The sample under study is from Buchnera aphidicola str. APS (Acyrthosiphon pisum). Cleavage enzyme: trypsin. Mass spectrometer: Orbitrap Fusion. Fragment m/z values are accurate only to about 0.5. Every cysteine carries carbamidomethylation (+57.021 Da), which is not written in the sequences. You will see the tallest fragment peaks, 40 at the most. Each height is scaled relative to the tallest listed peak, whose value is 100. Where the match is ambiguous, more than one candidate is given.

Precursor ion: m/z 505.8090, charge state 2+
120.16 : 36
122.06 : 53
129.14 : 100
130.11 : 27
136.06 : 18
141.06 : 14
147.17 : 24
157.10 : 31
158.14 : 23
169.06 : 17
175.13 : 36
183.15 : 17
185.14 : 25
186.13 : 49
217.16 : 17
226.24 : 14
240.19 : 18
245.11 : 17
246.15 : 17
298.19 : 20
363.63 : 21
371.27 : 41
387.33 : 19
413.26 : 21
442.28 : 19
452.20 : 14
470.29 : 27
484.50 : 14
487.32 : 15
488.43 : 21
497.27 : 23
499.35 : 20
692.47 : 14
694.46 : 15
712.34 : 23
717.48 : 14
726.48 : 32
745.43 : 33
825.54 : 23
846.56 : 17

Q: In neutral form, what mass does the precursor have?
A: That works out to 1009.603 Da: (m/z − 1.00728) × 2.

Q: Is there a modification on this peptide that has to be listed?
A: No modification to report.

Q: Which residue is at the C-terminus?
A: Residue: arginine (R).

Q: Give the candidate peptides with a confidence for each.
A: ANVNLKPVR, 99%

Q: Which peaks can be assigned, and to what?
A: 157.10 y1-H2O, 169.06 b2-NH3, 175.13 y1, 186.13 b2, 371.27 y3, 413.26 y7^2+, 470.29 y8^2+, 499.35 y4, 726.48 y6, 825.54 y7

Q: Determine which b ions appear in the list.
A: b2.

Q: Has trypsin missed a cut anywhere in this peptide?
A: Count: 0.

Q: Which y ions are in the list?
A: y1, y3, y4, y6, y7 and y8.